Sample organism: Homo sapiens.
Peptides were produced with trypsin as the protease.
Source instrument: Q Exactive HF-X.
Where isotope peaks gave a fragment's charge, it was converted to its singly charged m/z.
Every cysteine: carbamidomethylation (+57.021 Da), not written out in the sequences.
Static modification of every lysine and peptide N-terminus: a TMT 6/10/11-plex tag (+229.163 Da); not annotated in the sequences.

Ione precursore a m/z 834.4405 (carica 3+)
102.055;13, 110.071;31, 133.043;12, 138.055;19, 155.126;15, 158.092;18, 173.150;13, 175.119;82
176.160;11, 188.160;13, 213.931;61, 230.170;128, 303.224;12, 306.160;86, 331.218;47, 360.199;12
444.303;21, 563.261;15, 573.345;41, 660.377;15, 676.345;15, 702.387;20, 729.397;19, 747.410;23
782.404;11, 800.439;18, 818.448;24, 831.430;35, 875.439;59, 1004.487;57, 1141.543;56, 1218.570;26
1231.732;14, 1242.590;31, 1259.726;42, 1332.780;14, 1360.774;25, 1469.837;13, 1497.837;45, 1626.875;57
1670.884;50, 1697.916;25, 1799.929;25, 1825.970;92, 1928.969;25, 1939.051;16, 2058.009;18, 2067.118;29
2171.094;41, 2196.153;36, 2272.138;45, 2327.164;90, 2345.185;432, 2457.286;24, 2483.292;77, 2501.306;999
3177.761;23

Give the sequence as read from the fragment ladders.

The precursor's neutral mass is 2500.300 Da, given m/z 834.4405 and charge 3+.

Stepping through the y ions from the C-terminus, beginning from water plus a proton (19.018):
y1 175.119: +156.101 = R
y2 306.160: +131.041 = M
y4 563.261: +257.101 = a gap that may be A + W, or C(+57.02) + P, or E + Q (this step gives no order)
y5 676.345: +113.084 = L/I
y7 875.439: +199.094 = a gap that may be A + Q (this step gives no order)
y8 1004.487: +129.048 = E
y9 1141.543: +137.056 = H
y10 1242.590: +101.047 = T
y12 1670.884: +428.294 = a gap that may be A + K(+229.16) (this step gives no order)
y13 1799.929: +129.045 = E
y14 1928.969: +129.040 = E
y15 2058.009: +129.040 = E
y16 2171.094: +113.085 = L/I
What is left from the last y ion to MH+: 330.21 = T with the terminal +229.16

b ladder as read from the N-terminus, with a proton (1.007) as the base:
b1 331.218: +330.211 = T with the terminal +229.16
b2 444.303: +113.085 = L/I
b3 573.345: +129.042 = E
b4 702.387: +129.042 = E
b5 831.430: +129.043 = E
b7 1259.726: +428.296 = a gap that may be A + K(+229.16) (this step gives no order)
b8 1360.774: +101.048 = T
b9 1497.837: +137.063 = H
b10 1626.875: +129.038 = E
b11 1697.916: +71.041 = A
b12 1825.970: +128.054 = Q
b13 1939.051: +113.081 = L/I
b14 2067.118: +128.067 = Q
b15 2196.153: +129.035 = E
Gap between the last b ion and the whole peptide (MH+, less water): 287.14 = a gap that may be M + R, or T + W (this step gives no order)

Combined: TLEEE{428.296}THEAQLQEMR. These steps give only the mass of each gap. Leu and Ile weigh the same, so both are written L.

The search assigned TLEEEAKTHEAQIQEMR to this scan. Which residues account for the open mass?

- AK(+229.16): calculated 428.295, observed 428.296
Total: 2500.300 Da calculated, 2500.300 Da from the precursor.

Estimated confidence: 0.99
Fragment annotation: [(175.119, "y1 +R"), (306.160, "y2 +M"), (563.261, "y4 +QE"), (676.345, "y5 +I"), (875.439, "y7 +AQ"), (1004.487, "y8 +E"), (1141.543, "y9 +H"), (1242.590, "y10 +T"), (1670.884, "y12 +AK"), (1799.929, "y13 +E"), (1928.969, "y14 +E"), (2058.009, "y15 +E"), (2171.094, "y16 +L"), (331.218, "b1 +T"), (444.303, "b2 +L"), (573.345, "b3 +E"), (702.387, "b4 +E"), (831.430, "b5 +E"), (1259.726, "b7 +AK"), (1360.774, "b8 +T"), (1497.837, "b9 +H"), (1626.875, "b10 +E"), (1697.916, "b11 +A"), (1825.970, "b12 +Q"), (1939.051, "b13 +I"), (2067.118, "b14 +Q"), (2196.153, "b15 +E"), (158.092, "y1-NH3"), (303.224, "a1"), (1231.732, "a7"), (1332.780, "a8"), (1469.837, "a9"), (2501.306, "p"), (102.055, "E immonium"), (110.071, "H immonium"), (230.170, "cleaved tag")]